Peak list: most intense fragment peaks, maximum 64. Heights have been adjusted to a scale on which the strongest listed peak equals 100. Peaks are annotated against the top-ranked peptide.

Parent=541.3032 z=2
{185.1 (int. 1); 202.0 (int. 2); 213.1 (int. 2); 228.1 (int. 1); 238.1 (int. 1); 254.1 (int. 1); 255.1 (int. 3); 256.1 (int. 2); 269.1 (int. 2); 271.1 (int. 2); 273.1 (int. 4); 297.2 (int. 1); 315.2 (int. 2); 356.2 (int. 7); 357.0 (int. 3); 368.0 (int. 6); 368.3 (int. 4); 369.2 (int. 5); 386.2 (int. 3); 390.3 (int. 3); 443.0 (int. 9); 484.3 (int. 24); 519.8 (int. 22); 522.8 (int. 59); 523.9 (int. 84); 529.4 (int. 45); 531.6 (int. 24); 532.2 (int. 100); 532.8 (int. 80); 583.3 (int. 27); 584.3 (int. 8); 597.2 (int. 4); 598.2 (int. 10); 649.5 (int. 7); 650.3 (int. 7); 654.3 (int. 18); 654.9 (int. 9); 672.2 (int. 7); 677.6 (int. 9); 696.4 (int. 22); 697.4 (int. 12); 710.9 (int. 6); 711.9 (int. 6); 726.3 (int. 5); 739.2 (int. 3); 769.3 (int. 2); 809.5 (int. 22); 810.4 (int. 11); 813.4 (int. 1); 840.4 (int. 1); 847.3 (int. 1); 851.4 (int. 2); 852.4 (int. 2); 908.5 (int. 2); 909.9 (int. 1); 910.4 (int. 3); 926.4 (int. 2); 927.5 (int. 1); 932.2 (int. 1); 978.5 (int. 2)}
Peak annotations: y6 598.2, b5 484.3, y2-NH3 255.1, y8-NH3 809.5, parent-H2O++ 532.2
Rank 1: TGPDIGVAVPR
Estimated confidence: tentative, 50%
Runners-up: NRVKYWSK via the M+1 peak (doubtful, 5%)
Another sequence also explains some of the peaks.
Precursor neutral mass: 1080.592 Da

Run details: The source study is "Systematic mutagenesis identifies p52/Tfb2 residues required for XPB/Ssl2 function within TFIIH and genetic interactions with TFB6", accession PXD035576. The material is from Saccharomyces cerevisiae. Sample conditions: material: Rad3-protein A immunoprecipitate (TFIIH) from whole-cell extract; medium: CSM minus leucine; extract: IgG pull-down, TEV elution, trypsin digest. Peptides were generated by digestion with trypsin. Acquisition instrument: Orbitrap Eclipse. Fragment tolerance: 0.5 m/z.